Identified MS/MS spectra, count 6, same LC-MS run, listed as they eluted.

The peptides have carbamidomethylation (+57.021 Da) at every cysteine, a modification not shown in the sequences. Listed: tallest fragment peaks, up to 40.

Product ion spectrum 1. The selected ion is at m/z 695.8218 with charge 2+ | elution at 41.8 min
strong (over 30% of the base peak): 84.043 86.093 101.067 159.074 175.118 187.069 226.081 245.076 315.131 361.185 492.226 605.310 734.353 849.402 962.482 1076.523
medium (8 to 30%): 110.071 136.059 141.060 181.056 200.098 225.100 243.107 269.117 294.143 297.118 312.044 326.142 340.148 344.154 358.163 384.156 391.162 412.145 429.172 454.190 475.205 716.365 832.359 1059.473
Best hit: DAQNIDELMGER
Confidence: high
Molecular formula: C55H91N17O23S
Ion assignments: y7 849.40 | y6 734.35 | y9 1076.52 | b2 187.07 | a2 159.07 | y4 492.23 | y3 361.19 | y5 605.31 | y1 175.12 | y8 962.48 | immonium E-H2O 84.04 | internal DE 245.08 | b3 315.13 | y3-NH3 344.15 | internal IDE 358.16 | y6-H2O 716.37 | b4 429.17 | y4-NH3 475.21 | b3-H2O 297.12 | y9-NH3 1059.47 | y7-NH3 832.36 | b4-NH3 412.15 | internal QN 243.11 | internal IDE-H2O 340.15

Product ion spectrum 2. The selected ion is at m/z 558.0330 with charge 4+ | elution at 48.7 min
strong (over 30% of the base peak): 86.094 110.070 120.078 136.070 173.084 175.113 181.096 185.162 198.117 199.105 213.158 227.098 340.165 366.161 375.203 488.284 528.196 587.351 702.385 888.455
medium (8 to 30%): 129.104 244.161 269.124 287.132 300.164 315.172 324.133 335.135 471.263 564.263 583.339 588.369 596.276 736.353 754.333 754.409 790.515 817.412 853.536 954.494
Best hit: LVLEGANGPTYPEADDVLAER
Confidence: high
Molecular formula: C97H153N25O35
Ion assignments: immonium L/I 86.09 | internal PT 199.11 | y4 488.28 | y1 175.11 | b2 213.16 | y3 375.20 | y5 587.35 | internal PT-H2O 181.10 | a2 185.16 | internal ANGP 340.17 | internal PEADD 528.20 | y8 888.46 | y6 702.39 | y2-NH3 287.13 | internal NGP 269.12 | y4-NH3 471.26 | b6 583.34 | b8 754.41 | y7 817.41

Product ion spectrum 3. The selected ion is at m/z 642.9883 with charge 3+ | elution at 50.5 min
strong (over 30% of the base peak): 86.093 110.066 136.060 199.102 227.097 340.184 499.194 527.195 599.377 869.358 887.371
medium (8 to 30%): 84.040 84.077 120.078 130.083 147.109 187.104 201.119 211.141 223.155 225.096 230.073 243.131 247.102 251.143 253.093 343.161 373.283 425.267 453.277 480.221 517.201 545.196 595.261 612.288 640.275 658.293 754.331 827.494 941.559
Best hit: EYDHINDVNDLPELLK
Confidence: high
Molecular formula: C85H131N21O30
Ion assignments: y5 599.38 | internal LPE 340.18 | b4-H2O 527.20 | b7 887.37 | b7-H2O 869.36 | b5-H2O 640.28 | b4 545.20 | internal LPEL 453.28 | y3 373.28 | y8 941.56 | y1 147.11 | b5 658.29 | y1-NH3 130.08 | internal IND 343.16 | a4 517.20 | internal DHIN 480.22 | y7 827.49 | b6-H2O 754.33

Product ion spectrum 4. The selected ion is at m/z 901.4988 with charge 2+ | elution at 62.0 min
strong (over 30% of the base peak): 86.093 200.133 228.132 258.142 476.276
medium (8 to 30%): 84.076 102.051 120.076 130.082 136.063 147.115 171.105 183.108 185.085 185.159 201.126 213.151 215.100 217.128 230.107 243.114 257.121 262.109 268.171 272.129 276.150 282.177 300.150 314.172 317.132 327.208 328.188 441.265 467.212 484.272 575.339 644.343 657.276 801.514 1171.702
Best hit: NIVGSCGVDVLLVSLEK
Confidence: high
Molecular formula: C78H136N20O26S
Ion assignments: a2 200.13 | b2 228.13 | y2-H2O 258.14 | y4 476.28 | b3 327.21 | y7 801.51 | internal CGV 317.13 | internal VD 215.10 | y2 276.15 | y5 575.34 | internal SL 201.13 | y1 147.12 | y11 1171.70 | internal VDV 314.17 | internal GVD 272.13 | y1-NH3 130.08 | internal DVL 328.19

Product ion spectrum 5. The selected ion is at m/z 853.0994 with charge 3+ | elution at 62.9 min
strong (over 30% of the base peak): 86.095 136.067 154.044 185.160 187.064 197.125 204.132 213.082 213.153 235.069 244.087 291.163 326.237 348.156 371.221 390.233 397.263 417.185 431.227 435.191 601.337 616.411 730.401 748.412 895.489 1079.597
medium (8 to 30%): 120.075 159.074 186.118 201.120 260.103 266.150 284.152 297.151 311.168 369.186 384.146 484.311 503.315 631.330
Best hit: SM[Oxidation]ISPVVCSNSDDYSALVILVSGK
Confidence: fairly high
Molecular formula: C109H181N27O39S2
Ion assignments: b2 235.07 | y3 291.16 | y4 390.23 | b7 730.40 | y6 616.41 | immonium L/I 86.10 | internal SALV 371.22 | y2 204.13 | b3 348.16 | b4 435.19 | internal LVI 326.24 | b4-H2O 417.19 | y2-H2O 186.12 | b6 631.33 | y5 503.32

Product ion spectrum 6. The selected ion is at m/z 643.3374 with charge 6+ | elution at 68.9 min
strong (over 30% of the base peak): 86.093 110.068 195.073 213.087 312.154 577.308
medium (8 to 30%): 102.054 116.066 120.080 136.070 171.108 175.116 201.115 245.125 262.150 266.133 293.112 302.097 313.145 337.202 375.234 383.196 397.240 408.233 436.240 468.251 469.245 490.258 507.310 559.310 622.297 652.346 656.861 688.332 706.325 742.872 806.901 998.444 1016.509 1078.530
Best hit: GLGHAVLCAHPVVGDEPVAVILPDVILDEYESDLSR
Confidence: fairly high
Molecular formula: C171H272N44O55S
Ion assignments: internal PDV 312.15 | immonium H 110.07 | y5 577.31 | y3 375.23 | b16^2+ 806.90 | b2 171.11 | y2-NH3 245.13 | immonium E 102.05 | y2 262.15 | b10 1016.51 | y1 175.12 | internal GDE 302.10 | b5 436.24 | y6-H2O 688.33 | y4 490.26 | a5 408.23 | y6 706.33 | y8 998.44

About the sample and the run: The peptides come from proteins digested with trypsin.